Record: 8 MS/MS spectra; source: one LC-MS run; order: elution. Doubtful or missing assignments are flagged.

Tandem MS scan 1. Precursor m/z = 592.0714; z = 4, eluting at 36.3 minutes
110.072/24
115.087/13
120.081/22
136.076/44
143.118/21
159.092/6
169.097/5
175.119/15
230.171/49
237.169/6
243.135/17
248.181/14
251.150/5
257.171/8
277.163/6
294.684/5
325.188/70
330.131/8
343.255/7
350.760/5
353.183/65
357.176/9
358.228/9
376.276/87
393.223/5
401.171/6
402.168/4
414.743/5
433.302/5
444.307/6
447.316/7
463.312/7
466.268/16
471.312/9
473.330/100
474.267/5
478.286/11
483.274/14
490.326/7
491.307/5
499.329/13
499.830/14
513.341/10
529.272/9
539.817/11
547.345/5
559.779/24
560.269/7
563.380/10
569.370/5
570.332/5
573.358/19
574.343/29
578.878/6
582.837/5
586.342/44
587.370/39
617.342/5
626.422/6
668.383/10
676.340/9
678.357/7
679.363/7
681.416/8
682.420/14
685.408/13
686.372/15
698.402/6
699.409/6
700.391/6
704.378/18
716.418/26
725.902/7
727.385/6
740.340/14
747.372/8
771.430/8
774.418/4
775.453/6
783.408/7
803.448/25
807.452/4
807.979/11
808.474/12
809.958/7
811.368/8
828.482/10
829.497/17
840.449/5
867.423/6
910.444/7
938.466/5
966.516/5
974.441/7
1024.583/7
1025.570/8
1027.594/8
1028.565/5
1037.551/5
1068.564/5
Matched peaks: y1 +K[+229.1629] at 376.276 | y2 +H at 513.341 | y2++ at 257.171 | y3 +L at 626.422 | y5 +SD at 828.482 | y5++ at 414.743 | y6++ +H at 483.274 | y7++ +L at 539.817 | y10++ +GSI at 668.383 | y11++ +D at 725.902 | y12++ +D at 783.408 | b1 +[+229.1629]-Q at 358.228 | b2 +L at 471.312 | b3 +D at 586.342 | b4 +V at 685.408 | y6-H2O++ at 474.267 | y12-H2O++ at 774.418 | y15-H2O++ at 938.466 | imm(H) at 110.072 | whole tag at 230.171
Proposed peptide: [+229.1629]-QLDVNDDGSILHSDLHK[+229.1629] with an M+1 precursor
Confidence in the match: secure, 99%
Chemical formula: C96[13C]8H168N26[15N]2O34
Theoretical neutral mass: 2363.2487 Da
Protein: EF-hand calcium binding domain 7 (Efcab7, A0A8I5Y0R4)
Residues the ladder does not order: G8-I10, S13-D14

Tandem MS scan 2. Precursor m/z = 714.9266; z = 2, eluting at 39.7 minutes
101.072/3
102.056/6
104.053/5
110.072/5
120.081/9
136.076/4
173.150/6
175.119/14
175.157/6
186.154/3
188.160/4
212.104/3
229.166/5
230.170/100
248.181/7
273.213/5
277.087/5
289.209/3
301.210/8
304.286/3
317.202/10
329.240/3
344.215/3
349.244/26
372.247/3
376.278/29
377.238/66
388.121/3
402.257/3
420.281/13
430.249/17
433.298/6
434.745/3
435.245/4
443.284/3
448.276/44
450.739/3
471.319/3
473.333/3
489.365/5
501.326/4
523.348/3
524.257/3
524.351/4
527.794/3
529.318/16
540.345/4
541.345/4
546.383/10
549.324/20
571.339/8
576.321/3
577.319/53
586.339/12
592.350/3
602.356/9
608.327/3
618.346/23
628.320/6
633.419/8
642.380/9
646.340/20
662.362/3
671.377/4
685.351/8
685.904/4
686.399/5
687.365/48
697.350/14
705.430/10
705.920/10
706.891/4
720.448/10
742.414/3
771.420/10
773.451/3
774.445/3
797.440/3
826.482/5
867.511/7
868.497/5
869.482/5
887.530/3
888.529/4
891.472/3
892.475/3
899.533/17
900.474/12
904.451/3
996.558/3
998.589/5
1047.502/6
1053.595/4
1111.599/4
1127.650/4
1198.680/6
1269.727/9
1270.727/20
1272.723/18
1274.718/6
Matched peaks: y1 +R at 175.119 | y5 at 602.356 | y8 +PLS at 899.533 | y9 +V at 998.589 | y10 +E at 1127.650 | b1 +[+229.1629]-A at 301.210 | b2 +E at 430.249 | b3 +V at 529.318 | b6 +PLS at 826.482 | b8 +VQ at 1053.595 | y6-H2O at 671.377 | a1 at 273.213 | a2 at 402.257 | a3 at 501.326 | p-H2O++ at 705.430 | p-NH3++ at 705.920 | imm(Q) at 101.072 | imm(E) at 102.056 | whole tag at 230.170
Proposed peptide: [+229.1629]-AEVPLSVQSLR with an M+1 precursor
Confidence in the match: uncertain, 55%

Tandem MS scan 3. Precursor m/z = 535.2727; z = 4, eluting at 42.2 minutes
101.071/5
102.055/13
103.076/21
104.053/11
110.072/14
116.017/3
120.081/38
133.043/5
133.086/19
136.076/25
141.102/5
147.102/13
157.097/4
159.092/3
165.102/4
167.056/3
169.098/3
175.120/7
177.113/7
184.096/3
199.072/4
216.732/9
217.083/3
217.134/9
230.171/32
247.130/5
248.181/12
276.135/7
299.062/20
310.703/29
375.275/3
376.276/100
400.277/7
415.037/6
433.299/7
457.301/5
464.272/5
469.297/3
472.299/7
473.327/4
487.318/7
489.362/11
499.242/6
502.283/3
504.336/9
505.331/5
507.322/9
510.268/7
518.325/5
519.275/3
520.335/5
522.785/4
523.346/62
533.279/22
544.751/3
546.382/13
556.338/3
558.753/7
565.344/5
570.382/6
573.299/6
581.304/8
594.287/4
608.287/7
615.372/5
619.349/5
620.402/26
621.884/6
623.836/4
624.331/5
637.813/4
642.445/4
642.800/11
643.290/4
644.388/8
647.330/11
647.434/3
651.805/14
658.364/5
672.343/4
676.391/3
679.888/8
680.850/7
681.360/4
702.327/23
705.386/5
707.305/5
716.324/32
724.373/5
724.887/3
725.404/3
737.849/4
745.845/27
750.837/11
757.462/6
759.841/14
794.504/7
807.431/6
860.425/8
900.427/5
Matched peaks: y1 +K[+229.1629] at 376.276 | y2 +F at 523.346 | y3 +P at 620.402 | y3++ at 310.703 | y7++ at 522.785 | y8++ +T at 573.299 | y9++ +T at 623.836 | y10++ +N at 680.850 | b2 +[+229.1629]-GI at 400.277 | b4 +SC[+57.0215] at 647.330 | y10-NH3++ at 672.343 | y11-NH3++ at 737.849 | b3-H2O at 469.297 | a4 at 619.349 | imm(M) at 104.053 | imm(F) at 120.081 | imm(C(cam)) at 133.043 | whole tag at 230.171
Proposed peptide: [+229.1629]-GISC[+57.0215]MNTTVSESPFK[+229.1629] with a sodium ion in place of a proton (+21.982 Da); the site is not settled
Confidence in the match: probable, 90%
Protein: inorganic diphosphatase (Ppa1, Q499R7)

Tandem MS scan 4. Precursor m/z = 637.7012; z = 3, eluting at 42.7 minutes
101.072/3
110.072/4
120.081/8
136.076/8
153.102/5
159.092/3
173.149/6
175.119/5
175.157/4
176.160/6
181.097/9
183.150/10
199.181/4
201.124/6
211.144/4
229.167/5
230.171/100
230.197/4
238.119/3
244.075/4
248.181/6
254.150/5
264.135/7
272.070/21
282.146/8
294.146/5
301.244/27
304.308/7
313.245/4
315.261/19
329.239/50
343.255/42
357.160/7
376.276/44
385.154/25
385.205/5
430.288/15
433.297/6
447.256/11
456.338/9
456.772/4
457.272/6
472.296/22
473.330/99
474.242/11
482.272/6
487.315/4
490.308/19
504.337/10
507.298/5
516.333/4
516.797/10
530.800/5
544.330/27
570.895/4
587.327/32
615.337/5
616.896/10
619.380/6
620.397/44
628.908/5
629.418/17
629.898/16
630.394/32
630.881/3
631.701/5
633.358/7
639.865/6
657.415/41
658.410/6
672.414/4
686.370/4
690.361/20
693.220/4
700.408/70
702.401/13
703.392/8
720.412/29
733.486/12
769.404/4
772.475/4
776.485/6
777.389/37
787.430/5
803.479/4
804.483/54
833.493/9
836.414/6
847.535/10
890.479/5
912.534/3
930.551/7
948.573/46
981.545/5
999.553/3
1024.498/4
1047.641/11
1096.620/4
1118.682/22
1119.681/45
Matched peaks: none made
Proposed peptide: not identified

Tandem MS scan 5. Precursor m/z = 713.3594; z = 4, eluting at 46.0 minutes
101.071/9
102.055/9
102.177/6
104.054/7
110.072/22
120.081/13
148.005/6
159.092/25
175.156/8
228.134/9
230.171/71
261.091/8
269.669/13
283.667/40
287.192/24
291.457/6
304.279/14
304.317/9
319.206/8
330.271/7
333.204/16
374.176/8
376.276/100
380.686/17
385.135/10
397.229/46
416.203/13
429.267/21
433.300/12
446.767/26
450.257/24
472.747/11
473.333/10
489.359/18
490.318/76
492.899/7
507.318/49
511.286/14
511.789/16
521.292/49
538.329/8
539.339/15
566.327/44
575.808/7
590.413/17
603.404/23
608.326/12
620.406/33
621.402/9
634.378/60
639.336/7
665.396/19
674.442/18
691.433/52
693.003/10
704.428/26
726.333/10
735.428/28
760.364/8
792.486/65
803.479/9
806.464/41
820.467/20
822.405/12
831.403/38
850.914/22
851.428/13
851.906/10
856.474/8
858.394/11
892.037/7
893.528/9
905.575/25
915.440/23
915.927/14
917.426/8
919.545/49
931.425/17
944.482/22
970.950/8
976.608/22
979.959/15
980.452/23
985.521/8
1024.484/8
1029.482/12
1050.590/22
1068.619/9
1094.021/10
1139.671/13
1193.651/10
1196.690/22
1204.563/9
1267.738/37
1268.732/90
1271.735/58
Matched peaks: y1 +K[+229.1629] at 376.276 | y2 +G at 433.300 | y3 +G at 490.318 | y4 +L at 603.404 | y5 +A at 674.442 | y6 +E at 803.479 | y9 +GFW at 1193.651 | y13++ at 822.405 | y14++ +G at 850.914 | y15++ +E at 915.440 | y16++ +E at 979.959 | y17++ +V at 1029.482 | b2 +[+229.1629]-AQ at 429.267 | b3 +H at 566.327 | b3++ at 283.667 | b4 +V at 665.396 | b4++ at 333.204 | b5++ +Q at 397.229 | b6++ +V at 446.767 | b7++ +E at 511.286 | b8++ +E at 575.808 | b15++ at 931.425 | b16++ +W at 1024.484 | y16-H2O++ at 970.950 | a3 at 538.329 | int. LGG at 228.134 | imm(Q) at 101.071 | imm(E) at 102.055 | imm(H) at 110.072 | imm(F) at 120.081 | imm(W) at 159.092 | whole tag at 230.171 | b7++ iso1 at 511.789 | y16++ iso1 at 980.452
Proposed peptide: [+229.1629]-AQHVQVEEGSEPDGFWEALGGK[+229.1629], carrying a sodium ion in place of a proton (+21.982 Da) at an undetermined site
Confidence in the match: probable, 90%
Protein: Gelsolin (Gsn, Q68FP1)

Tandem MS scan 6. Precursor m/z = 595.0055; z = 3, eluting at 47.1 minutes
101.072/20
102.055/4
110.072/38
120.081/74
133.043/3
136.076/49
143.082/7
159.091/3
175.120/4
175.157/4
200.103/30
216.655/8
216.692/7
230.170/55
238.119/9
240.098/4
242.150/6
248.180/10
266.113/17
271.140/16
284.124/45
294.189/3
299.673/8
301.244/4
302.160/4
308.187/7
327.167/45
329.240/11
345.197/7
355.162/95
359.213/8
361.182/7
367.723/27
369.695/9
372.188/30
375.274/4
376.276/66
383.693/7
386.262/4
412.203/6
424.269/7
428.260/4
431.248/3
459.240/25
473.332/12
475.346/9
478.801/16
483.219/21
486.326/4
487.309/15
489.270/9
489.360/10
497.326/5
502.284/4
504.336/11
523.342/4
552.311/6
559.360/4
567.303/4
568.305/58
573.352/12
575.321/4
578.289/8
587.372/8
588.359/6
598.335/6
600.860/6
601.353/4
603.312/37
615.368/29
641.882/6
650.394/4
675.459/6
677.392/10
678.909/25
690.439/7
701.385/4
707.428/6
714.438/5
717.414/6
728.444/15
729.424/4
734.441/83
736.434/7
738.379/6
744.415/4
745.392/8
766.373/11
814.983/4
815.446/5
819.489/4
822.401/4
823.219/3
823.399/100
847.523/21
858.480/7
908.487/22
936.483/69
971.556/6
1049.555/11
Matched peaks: y1 +K[+229.1629] at 376.276 | y2 +Q at 504.336 | y3 +T[-18.0106] at 587.372 | y3++ at 294.189 | y4 +F at 734.441 | y4++ at 367.723 | y5 +I at 847.523 | y5++ at 424.269 | b1 +[+229.1629]-V at 329.240 | b2 +C[+57.0215] at 489.270 | b3 +N at 603.312 | b4 +Y at 766.373 | b5 +G at 823.399 | b6 +L at 936.483 | y2-H2O at 486.326 | y2-NH3 at 487.309 | y4-NH3 at 717.414 | y4-NH3++ at 359.213 | a1 at 301.244 | a3 at 575.321 | a4 at 738.379 | a6 at 908.487 | imm(Q) at 101.072 | imm(F) at 120.081 | imm(C(cam)) at 133.043 | imm(Y) at 136.076 | whole tag at 230.170
Proposed peptide: [+229.1629]-VC[+57.0215]NYGLIFT[-18.0106]QK[+229.1629]
Confidence in the match: probable, 90%
Chemical formula: C77[13C]8H133N17[15N]2O20S
Theoretical neutral mass: 1781.9904 Da
Protein: Non-selective voltage-gated ion channel VDAC3 (Vdac3, Q9R1Z0)
Residues the ladder does not order: none

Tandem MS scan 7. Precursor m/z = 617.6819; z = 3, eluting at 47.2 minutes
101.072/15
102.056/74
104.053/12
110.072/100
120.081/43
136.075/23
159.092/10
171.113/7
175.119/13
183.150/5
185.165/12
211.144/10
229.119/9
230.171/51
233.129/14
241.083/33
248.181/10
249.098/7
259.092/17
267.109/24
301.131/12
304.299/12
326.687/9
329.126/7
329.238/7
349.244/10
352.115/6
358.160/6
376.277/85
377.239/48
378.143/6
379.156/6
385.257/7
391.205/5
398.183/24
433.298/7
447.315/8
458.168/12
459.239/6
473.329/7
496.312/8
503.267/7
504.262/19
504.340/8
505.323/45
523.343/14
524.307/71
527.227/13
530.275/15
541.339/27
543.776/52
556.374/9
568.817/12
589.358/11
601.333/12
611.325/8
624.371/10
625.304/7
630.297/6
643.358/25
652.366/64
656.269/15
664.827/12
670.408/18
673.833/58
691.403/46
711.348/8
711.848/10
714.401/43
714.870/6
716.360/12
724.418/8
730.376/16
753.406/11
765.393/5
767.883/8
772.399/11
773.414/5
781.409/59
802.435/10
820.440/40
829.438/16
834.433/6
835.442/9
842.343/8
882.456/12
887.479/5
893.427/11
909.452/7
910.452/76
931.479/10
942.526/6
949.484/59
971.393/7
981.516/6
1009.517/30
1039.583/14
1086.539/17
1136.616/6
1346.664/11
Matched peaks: y1 +R at 175.119 | y3 +PL at 385.257 | y5 +SE at 601.333 | y6 +D at 716.360 | y7 +L at 829.438 | y8 +L at 942.526 | y9 +P at 1039.583 | y10 +P at 1136.616 | y10++ at 568.817 | b2 +[+229.1629]-ND at 459.239 | b3 +A at 530.275 | b4 +L at 643.358 | b5 +A at 714.401 | y12-NH3++ at 652.366 | imm(E) at 102.056 | whole tag at 230.171
Proposed peptide: [+229.1629]-NDALAPPLLDSEPLR with an M+1 precursor
Confidence in the match: probable, 90%
Chemical formula: C79[13C]4H137N20[15N]O26
Theoretical neutral mass: 1849.0148 Da
Protein: Alpha-1,6-mannosyl-glycoprotein 2-beta-N-acetylglucosaminyltransferase (Mgat2, Q09326)
Residues the ladder does not order: N1-D2, S11-E12, P13-L14

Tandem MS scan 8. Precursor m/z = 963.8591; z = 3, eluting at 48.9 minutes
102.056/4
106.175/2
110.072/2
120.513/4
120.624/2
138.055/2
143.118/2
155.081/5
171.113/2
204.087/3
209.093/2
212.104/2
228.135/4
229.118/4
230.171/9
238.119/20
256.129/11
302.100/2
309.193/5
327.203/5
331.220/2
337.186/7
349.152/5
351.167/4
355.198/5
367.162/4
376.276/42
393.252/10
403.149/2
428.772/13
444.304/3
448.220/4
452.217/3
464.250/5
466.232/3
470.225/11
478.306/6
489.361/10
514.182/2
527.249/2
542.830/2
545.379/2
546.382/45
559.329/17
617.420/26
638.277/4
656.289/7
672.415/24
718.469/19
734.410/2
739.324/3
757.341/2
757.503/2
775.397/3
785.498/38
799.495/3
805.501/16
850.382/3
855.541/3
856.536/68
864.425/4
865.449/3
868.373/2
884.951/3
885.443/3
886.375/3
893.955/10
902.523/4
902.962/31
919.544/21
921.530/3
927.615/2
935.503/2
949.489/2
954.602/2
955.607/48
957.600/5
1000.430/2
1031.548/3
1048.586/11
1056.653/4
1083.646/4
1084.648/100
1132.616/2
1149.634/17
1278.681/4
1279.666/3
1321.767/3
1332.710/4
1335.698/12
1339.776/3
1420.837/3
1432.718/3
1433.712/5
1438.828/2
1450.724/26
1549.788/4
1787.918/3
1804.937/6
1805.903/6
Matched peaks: y1 +K[+229.1629] at 376.276 | y2 +L at 489.361 | y3 +G at 546.382 | y4 +A at 617.420 | y5 +T at 718.469 | y6 +S at 805.501 | y7 +N at 919.544 | y8 +E at 1048.586 | y9 +T at 1149.634 | y10 +E at 1278.681 | y11 +G at 1335.698 | y12 +N[+0.9840] at 1450.724 | y13 +V at 1549.788 | y13++ at 775.397 | y16++ +PGT at 902.962 | y23++ at 1279.666 | b1 +[+229.1629]-T at 331.220 | b2 +L at 444.304 | b3 +D at 559.329 | b4 +L at 672.415 | b5 +L at 785.498 | b6 +A at 856.536 | b7 +V at 955.607 | b8 +E at 1084.648 | b11 +PGT at 1339.776 | b12 +V at 1438.828 | y7-NH3 at 902.523 | y9-NH3 at 1132.616 | y12-H2O at 1432.718 | y12-NH3 at 1433.712 | y16-H2O++ at 893.955 | b11-H2O at 1321.767 | b12-H2O at 1420.837 | a5 at 757.503 | a7 at 927.615 | a8 at 1056.653 | int. AV-CO at 143.118 | int. PG at 155.081 | int. AV at 171.113 | int. LD at 229.118 | int. PGT-H2O at 238.119 | int. PGT at 256.129 | int. N[+0.9840]GE at 302.100 | int. PGTV at 355.198 | int. N[+0.9840]GET at 403.149 | int. PGTVN[+0.9840] at 470.225 | int. PGTVN[+0.9840]G at 527.249 | imm(E) at 102.056 | whole tag at 230.171
Proposed peptide: [+229.1629]-TLDLLAVEPGTVN[+0.9840]GETENSTAGLK[+229.1629] with an M+1 precursor
Confidence in the match: probable, 90%
Chemical formula: C119[13C]8H212N28[15N]2O45
Theoretical neutral mass: 2887.5432 Da
Residues the ladder does not order: P9-T11

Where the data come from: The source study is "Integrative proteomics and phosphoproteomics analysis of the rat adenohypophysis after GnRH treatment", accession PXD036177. Origin (species): Rattus norvegicus. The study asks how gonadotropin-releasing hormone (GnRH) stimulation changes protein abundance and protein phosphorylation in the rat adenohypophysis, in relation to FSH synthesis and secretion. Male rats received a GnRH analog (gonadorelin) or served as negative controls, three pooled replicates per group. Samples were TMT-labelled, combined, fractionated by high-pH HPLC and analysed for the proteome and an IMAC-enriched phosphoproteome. Conditions of this sample: material: adenohypophysis; multiplexed conditions: negative control and GnRH (gonadorelin) treated. Protein digestion was performed with trypsin. Spectra were acquired by HCD fragmentation; the instrument was Q Exactive HF.